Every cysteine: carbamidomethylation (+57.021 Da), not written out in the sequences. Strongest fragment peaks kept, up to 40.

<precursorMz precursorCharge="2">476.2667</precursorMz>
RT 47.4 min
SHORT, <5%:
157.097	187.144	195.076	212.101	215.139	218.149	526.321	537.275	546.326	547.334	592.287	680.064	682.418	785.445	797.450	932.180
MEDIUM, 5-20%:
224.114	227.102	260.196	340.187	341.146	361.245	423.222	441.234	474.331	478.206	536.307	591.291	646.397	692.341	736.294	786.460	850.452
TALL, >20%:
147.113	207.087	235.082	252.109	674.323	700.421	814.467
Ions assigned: 147.113: y1, 187.144: internal-LT-CO, 212.101: internal-NP, 215.139: internal-LT, 224.114: a2, 227.102: internal-PE, 235.082: b2-NH3, 252.109: b2, 260.196: y2, 340.187: internal-PEL, 341.146: internal-NPE, 361.245: y3, 441.234: internal-PELT, 474.331: y4, 478.206: b4, 591.291: b5, 674.323: b6-H2O, 682.418: y6-H2O, 692.341: b6, 700.421: y6, 797.450: y7-NH3, 814.467: y7
Suggested sequence: HNPELTLK [99%]
PTMs: none
Formula: C42H70N12O13
Calculated monoisotopic mass: 950.5185 Da
Error: +0.3 ppm
Matched intensity: 74%
Neutral mass: 950.519 Da
Residues whose order the peaks leave open: P3-E4

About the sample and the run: The proteins underwent trypsin digestion. The technique used to fragment the peptides was HCD.